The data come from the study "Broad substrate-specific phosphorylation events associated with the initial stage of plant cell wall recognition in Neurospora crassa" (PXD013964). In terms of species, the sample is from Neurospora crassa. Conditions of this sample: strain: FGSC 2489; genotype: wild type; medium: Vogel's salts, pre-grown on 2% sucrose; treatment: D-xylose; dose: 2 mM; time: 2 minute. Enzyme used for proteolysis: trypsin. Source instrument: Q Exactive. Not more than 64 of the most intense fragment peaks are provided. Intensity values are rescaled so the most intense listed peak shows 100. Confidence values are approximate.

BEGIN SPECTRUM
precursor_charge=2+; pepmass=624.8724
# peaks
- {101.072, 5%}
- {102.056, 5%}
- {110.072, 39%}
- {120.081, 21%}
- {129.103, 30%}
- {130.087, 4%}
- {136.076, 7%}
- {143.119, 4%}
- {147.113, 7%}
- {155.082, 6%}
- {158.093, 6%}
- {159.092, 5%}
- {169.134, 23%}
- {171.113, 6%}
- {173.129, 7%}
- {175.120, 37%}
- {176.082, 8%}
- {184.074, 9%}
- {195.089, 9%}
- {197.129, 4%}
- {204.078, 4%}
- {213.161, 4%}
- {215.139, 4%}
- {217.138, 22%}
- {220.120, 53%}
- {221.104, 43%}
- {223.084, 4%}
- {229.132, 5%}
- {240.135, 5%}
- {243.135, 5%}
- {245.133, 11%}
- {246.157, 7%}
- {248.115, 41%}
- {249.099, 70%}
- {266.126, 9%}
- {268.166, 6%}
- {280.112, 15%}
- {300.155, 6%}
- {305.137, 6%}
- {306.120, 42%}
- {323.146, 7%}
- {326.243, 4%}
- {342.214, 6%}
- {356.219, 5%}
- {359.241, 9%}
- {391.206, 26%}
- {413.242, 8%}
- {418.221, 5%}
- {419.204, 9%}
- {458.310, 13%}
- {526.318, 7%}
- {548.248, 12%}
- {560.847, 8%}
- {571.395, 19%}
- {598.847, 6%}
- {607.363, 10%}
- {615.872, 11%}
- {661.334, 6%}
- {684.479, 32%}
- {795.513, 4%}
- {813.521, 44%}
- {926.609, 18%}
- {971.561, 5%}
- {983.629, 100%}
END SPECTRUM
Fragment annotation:
m/z 983.629: y9+
m/z 249.099: b2-NH3+
m/z 813.521: y7+
m/z 306.120: b3-NH3+
m/z 248.115: b2-H2O+
m/z 110.072: immonium H
m/z 175.120: y1+
m/z 684.479: y6+
m/z 571.395: y5+
m/z 926.609: y8+
m/z 458.310: y4+
m/z 548.248: b5-NH3+
m/z 615.872: prec-H2O++
m/z 195.089: internal-HG
m/z 359.241: y3+
m/z 419.204: b4-NH3+
m/z 266.126: b2+
m/z 560.847: y10++
m/z 413.242: internal-GIEL
m/z 246.157: y2+
m/z 323.146: b3+
m/z 661.334: b6-NH3+
m/z 342.214: y3-NH3+
m/z 305.137: b3-H2O+
m/z 300.155: internal-GIE
m/z 171.113: internal-GI
m/z 158.093: y1-NH3+
m/z 101.072: a1+
m/z 229.132: y2-NH3+
m/z 356.219: internal-IEL
m/z 243.135: internal-IE
m/z 102.056: immonium E
m/z 418.221: b4-H2O+
m/z 795.513: y7-H2O+
m/z 143.119: internal-GI-CO
m/z 326.243: internal-LIV
m/z 215.139: internal-IE-CO
m/z 213.161: internal-IV
Likeliest peptide: QHGIELIVLAR, probability 0.99
Modified residues: none
Chemical formula: C56H97N17O15
Bonds covered: 10 of 10
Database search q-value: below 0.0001
Protein match: Formyltetrahydrofolate deformylase (NCU09911, Q7S145)
Position in protein: 164-174
Species: Neurospora crassa
Order not shown by the fragments: none